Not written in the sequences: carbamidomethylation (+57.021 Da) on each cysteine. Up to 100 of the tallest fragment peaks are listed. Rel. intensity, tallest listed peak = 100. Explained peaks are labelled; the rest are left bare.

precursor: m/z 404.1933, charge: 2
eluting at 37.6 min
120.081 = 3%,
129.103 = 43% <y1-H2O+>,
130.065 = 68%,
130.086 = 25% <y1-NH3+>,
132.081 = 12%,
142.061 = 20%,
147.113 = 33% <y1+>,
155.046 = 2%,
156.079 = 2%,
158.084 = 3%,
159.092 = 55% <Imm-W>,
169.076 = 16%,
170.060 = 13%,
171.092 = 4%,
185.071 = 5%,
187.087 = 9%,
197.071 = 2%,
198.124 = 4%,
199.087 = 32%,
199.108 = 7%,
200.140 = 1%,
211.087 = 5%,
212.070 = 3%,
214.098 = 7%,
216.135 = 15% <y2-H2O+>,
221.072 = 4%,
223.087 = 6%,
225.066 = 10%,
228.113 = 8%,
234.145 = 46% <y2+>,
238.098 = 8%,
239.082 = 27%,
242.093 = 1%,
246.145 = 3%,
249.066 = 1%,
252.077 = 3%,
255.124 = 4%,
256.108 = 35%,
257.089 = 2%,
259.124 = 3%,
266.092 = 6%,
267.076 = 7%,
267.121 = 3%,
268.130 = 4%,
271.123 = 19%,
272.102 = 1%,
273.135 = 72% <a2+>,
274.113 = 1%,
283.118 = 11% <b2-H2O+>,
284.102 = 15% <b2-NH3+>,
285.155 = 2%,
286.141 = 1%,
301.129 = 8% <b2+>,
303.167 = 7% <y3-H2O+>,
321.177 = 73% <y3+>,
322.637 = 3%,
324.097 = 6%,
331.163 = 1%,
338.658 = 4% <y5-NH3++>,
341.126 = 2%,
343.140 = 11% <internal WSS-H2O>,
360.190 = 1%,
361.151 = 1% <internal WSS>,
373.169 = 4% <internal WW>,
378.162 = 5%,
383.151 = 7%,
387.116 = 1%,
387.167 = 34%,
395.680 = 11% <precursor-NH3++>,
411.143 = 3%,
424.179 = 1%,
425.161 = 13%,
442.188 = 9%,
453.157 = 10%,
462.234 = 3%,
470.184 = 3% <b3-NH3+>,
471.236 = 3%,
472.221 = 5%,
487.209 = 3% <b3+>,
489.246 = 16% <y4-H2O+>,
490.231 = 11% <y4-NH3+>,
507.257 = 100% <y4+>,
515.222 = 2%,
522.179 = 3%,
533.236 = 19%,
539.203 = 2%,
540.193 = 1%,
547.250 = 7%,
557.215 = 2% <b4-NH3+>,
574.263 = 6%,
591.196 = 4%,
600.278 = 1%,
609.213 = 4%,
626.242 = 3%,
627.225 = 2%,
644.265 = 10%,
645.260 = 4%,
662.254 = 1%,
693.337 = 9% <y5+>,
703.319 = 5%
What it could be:
1) NWWSSK: high, 99%
Calculated monoisotopic mass: 806.3711 Da
Precursor error: +1.1 ppm
Explained intensity: 51%
Backbone bonds with an ion: 5 of 5
Source protein: Collagen alpha-1(II) chain (COL2A1, P02458)
Position in protein: 1335-1340
Neutral mass: 806.372 Da

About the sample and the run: The sample analysed here came from Homo sapiens. Digestion of the proteins employed trypsin. Fragmentation mode: HCD.